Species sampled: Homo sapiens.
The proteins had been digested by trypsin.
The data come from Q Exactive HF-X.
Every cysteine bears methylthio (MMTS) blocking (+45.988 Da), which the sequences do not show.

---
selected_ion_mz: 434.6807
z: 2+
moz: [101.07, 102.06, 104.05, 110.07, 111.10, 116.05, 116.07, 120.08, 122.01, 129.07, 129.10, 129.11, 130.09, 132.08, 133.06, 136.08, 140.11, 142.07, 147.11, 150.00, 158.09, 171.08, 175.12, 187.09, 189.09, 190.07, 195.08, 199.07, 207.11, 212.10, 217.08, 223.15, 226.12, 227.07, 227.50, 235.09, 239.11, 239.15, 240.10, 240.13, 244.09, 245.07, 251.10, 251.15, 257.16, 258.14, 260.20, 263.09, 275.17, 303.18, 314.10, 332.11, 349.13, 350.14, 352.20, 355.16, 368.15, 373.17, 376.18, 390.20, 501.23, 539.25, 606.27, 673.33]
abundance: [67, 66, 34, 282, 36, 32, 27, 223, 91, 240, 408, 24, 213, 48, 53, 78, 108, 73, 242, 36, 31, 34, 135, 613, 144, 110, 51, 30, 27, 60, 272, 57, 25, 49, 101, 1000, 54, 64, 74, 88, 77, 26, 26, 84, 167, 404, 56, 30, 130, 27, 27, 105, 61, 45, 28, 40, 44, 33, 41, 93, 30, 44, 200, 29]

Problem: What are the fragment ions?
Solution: 147.11 = y1 +K, 275.17 = y2 +Q, 390.20 = y3 +D, 606.27 = y5 +SE, 263.09 = b2 +CI, 129.10 = y1-H2O, 130.09 = y1-NH3, 257.16 = y2-H2O, 258.14 = y2-NH3, 373.17 = y3-NH3, 501.23 = y4-H2O, 245.07 = b2-H2O, 332.11 = b3-H2O, 122.01 = a1, 235.09 = a2, 101.07 = immonium Q, 102.06 = immonium E

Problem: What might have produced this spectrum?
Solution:
  CISEDQK (fairly confident)

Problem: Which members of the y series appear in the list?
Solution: y1, y2, y3 and y5.